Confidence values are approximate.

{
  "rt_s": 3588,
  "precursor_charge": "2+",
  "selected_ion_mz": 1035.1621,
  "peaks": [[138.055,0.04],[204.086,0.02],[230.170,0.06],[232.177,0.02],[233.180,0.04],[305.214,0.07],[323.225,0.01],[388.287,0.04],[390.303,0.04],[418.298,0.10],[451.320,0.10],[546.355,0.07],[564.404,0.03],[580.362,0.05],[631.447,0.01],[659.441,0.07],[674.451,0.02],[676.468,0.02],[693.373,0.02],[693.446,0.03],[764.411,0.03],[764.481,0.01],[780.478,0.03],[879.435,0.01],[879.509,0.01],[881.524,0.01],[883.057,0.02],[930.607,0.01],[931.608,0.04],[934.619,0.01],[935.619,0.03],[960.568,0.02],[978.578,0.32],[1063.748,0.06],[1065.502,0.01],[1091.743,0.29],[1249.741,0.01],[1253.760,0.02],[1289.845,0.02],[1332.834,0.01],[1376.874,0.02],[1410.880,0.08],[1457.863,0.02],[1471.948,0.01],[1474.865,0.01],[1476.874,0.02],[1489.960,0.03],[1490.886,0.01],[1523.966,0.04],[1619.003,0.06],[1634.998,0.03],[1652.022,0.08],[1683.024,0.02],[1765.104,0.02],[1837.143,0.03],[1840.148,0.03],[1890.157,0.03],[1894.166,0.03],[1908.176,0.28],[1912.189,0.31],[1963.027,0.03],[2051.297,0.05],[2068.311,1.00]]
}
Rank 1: (tmtpro)-IQLK(tmtpro)PTSIEK(tmtpro) - almost certain, 99%
PTMs: a TMTpro tag on the N-terminus, a TMTpro tag on K4 and a TMTpro tag on K10
Matched intensity: 41%
Protein match: Mannose-1-phosphate guanylyltransferase catalytic subunit beta (Gmppb, A6I329)
Protein positions: 186-195
Observed mass: 2068.310 Da
Residues whose order the peaks leave open: none
Peak identities:
mz,ion
978.578,y6
1091.743,b4
451.320,y1
418.298,b1
1410.880,y7
1652.022,y9
546.355,b2
659.441,b3
305.214,tag ion
1063.748,a4
1619.003,b9
580.362,y2
1523.966,y8
390.303,a1
693.446,y3
780.478,y4
1634.998,y9-NH3
1489.960,b8
1289.845,b6
960.568,y6-H2O
674.451,internal QLK(tmtpro)
1376.874,b7
881.524,y5
1471.948,b8-H2O
631.447,a3

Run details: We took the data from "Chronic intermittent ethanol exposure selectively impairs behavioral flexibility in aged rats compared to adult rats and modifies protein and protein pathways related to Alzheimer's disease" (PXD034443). Species sampled: Rattus norvegicus. Sample details: material: hippocampus; time: aged (70 weeks old at start); tmt mix: ethanol gavage and water gavage rats; fraction: 20. The proteins underwent trypsin digestion. The measurements were made on Q Exactive HF.